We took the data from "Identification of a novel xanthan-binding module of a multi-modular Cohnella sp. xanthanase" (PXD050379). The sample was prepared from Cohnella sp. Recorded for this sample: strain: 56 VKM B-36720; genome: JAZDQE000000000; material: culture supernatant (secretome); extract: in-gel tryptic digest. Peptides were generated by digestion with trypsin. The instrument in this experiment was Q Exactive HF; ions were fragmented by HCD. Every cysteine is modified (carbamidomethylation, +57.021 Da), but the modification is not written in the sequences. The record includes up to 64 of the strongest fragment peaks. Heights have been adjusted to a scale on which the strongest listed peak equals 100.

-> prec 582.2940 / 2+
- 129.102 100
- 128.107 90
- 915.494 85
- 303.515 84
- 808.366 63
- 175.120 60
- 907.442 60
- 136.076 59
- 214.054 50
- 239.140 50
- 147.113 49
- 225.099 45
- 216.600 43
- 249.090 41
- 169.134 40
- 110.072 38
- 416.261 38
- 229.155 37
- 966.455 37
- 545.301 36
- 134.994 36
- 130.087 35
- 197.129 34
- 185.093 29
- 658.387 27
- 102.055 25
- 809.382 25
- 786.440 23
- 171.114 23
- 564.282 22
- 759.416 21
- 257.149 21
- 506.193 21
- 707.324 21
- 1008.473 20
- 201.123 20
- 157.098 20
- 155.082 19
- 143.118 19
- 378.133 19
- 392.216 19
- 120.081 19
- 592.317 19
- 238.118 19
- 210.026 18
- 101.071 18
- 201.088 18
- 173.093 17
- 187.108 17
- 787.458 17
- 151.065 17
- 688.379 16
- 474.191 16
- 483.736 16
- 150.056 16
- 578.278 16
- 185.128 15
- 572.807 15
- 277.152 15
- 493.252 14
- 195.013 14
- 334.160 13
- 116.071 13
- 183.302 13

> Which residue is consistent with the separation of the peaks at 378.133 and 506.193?
Measured gap 128.060 versus residue mass 128.059: a match to glutamine (Q).

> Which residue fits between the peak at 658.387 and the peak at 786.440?
The observed gap, 128.053, agrees with the residue mass of glutamine (Q), 128.059.

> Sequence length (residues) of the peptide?
Residue count: 10.

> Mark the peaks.
175.120: y1
416.261: y4
545.301: y5
658.387: y6
786.440: y7
915.494: y8
249.090: b2
378.133: b3
506.193: b4
185.093: b2-CH4SO
101.071: imm. Q
102.055: imm. E

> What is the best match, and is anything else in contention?
TM(+15.99)EQLEGALR
How sure: very high